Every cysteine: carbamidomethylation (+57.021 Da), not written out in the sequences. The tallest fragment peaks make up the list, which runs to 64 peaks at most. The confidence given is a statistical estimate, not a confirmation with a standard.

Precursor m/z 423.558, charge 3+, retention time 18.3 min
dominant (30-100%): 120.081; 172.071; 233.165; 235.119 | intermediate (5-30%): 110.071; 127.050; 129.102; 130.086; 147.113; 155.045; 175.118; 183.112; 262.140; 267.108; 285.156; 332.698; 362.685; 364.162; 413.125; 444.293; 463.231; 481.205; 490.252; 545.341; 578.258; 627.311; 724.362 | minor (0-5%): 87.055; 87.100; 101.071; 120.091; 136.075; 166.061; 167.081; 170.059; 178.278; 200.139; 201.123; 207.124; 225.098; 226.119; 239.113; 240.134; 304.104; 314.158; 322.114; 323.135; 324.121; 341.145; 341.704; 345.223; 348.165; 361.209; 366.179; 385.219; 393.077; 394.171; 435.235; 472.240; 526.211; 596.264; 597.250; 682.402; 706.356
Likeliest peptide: FIGNLPHEVDK (0.99)
Elemental formula: C58H89N15O17 | Calculated mass: 1267.6561 Da | Intensity explained: 71% | Cleavages seen: 6 of 10 | Organism: Homo sapiens | Cleavage: one end was not made by the enzyme | Order taken from the database: F1-L5
What each peak is:
- 87.055: imm(N)
- 110.071: imm(H)
- 120.081: imm(F)
- 129.102: y1-H2O
- 130.086: y1-NH3
- 147.113: y1
- 172.071: int. GN
- 207.124: int. PH-CO
- 233.165: a2
- 235.119: int. PH
- 239.113: int. HE-CO
- 262.140: y2
- 267.108: int. HE
- 285.156: int. IGN
- 314.158: y5^2+
- 348.165: int. HEV-H2O
- 361.209: y3
- 362.685: y6^2+
- 364.162: int. PHE
- 366.179: int. HEV
- 463.231: int. PHEV
- 472.240: y4-H2O
- 481.205: int. HEVD
- 490.252: y4
- 578.258: int. PHEVD
- 627.311: y5
- 706.356: y6-H2O
- 724.362: y6

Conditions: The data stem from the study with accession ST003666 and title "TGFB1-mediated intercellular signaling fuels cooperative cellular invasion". Derived from Homo sapiens. Conditions of this sample: material: conditioned medium; strain: leader subpopulation. Enzymatic digestion was performed using trypsin. The measurements used Thermo Orbitrap Fusion Lumos Tribrid as the mass spectrometer and HCD for fragmentation.